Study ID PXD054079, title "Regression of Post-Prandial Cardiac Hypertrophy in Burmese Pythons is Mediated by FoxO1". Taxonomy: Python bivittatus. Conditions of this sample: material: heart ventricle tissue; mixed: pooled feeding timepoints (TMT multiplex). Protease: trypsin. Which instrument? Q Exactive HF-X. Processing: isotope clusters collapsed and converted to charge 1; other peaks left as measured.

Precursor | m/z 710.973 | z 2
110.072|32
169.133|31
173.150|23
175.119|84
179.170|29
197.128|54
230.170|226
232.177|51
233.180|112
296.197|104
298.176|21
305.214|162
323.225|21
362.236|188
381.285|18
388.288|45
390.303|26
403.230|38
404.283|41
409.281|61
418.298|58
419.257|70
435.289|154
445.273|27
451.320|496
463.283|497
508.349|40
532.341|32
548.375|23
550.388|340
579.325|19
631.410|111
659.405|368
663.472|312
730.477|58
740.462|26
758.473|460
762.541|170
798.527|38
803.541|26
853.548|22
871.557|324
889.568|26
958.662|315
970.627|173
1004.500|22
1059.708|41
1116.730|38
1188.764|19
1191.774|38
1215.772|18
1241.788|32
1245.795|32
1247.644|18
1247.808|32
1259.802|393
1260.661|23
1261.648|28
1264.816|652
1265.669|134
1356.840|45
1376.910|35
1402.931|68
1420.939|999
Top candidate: (tmtpro)-GTPVVIVK(tmtpro)
Est. probability: 99%
Molecular formula: C54[13C]14H119N11[15N]4O16
Explained intensity: 68%
Bond coverage: 6 of 7
Protein's organism: Python bivittatus
Order not shown by the fragments: P3-V4
Fragment annotation: 169.133: PV-CO internal | 197.128: PV internal | 296.197: PVV internal | 298.176: TPV internal | 305.214: cleaved tag | 362.236: b1+ | 409.281: PVVI internal | 435.289: a2+ | 445.273: b2-H2O+ | 451.320: y1+ | 463.283: b2+ | 508.349: PVVIV internal | 532.341: a3+ | 550.388: y2+ | 631.410: a4+ | 659.405: b4+ | 663.472: y3+ | 730.477: a5+ | 740.462: b5-H2O+ | 758.473: b5+ | 762.541: y4+ | 853.548: b6-H2O+ | 871.557: b6+ | 958.662: y6+ | 970.627: b7+ | 1059.708: y7+ | 1420.939: precursor+